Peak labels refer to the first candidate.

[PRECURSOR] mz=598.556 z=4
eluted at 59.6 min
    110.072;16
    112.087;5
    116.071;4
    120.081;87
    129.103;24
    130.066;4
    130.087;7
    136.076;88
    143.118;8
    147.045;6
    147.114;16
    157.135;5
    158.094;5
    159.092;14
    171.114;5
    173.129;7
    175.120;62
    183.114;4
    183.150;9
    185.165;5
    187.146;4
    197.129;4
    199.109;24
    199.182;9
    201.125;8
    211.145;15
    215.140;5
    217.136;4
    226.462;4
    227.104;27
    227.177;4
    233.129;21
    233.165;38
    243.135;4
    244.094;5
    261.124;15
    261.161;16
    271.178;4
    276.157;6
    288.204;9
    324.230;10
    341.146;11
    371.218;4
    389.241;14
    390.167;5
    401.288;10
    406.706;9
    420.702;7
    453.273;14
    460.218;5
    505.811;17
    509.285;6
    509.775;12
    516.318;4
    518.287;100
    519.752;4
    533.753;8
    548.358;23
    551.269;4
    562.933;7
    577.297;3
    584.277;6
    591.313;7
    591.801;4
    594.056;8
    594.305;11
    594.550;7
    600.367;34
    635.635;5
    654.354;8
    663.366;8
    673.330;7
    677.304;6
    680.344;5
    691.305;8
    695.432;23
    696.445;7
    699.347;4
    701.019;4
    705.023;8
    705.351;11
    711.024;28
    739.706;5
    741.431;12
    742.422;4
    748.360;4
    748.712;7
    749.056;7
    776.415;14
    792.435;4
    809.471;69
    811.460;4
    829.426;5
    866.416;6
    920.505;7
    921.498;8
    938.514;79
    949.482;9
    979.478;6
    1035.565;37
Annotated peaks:
m/z 175.120: y1
m/z 516.318: y4
m/z 741.431: y6
m/z 371.218: y6^2+
m/z 505.811: y8^2+
m/z 663.366: y11^2+
m/z 635.635: y17^3+
m/z 673.330: y18^3+
m/z 711.024: y19^3+
m/z 748.712: y20^3+
m/z 261.161: b2
m/z 158.094: y1-NH3
m/z 654.354: y11-H2O^2+
m/z 233.165: a2
m/z 594.056: prec-H2O^4+
m/z 594.305: prec-NH3^4+
m/z 112.087: imm R-NH3
m/z 120.081: imm F
m/z 594.550: prec-NH3^4+ M+1
Top hit: FILIGSGNPEEGELRPQLLDR + a calcium ion in place of two protons (+37.947 Da) (site open) - 40%

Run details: Peptides were produced with trypsin as the protease. MS/MS fragmentation: HCD.